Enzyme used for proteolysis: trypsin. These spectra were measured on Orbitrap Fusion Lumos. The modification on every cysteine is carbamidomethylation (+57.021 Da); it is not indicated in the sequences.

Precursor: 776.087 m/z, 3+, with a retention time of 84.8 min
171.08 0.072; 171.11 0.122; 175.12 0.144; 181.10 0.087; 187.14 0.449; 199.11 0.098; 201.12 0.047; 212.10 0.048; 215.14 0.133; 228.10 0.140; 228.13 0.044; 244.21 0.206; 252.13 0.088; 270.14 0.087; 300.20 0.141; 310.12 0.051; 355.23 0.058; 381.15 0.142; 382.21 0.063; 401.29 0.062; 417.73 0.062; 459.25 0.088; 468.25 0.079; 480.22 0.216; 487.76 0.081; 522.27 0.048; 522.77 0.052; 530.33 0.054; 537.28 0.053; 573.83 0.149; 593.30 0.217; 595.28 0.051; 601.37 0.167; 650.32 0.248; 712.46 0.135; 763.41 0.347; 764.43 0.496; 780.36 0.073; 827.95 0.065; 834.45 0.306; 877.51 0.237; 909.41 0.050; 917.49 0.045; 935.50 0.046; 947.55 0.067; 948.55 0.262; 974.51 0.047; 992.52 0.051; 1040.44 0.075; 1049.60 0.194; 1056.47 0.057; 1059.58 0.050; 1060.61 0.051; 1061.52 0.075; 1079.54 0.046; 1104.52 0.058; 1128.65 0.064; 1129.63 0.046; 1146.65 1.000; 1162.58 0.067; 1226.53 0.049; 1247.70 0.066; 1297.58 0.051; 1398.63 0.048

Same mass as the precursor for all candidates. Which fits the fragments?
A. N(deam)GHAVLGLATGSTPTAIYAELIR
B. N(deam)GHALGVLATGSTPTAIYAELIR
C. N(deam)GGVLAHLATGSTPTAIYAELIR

Final answer: A, N(deam)GHAVLGLATGSTPTAIYAELIR. Match counts for b and y ions: 24 for A, 22 for B and 20 for C.

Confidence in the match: probable, 95%
Fragment annotation: AV internal 171.11 | y1 175.12 | TP-H2O internal 181.10 | TP internal 199.11 | PTA-H2O internal 252.13 | PTA internal 270.14 | b3 310.12 | LGLA internal 355.23 | b4 381.15 | b8++ 382.21 | y3 401.29 | b9++ 417.73 | b10-H2O++ 459.25 | b10++ 468.25 | b5 480.22 | b11-H2O++ 487.76 | y4 530.33 | y10++ 573.83 | b6 593.30 | y5 601.37 | b7 650.32 | b8 763.41 | y6 764.43 | b9 834.45 | y7 877.51 | b10-H2O 917.49 | b10 935.50 | y8 948.55 | b11-H2O 974.51 | b11 992.52 | y9 1049.60 | b12 1079.54 | y10-H2O 1128.65 | y10-NH3 1129.63 | y10 1146.65 | b13-H2O 1162.58 | y11 1247.70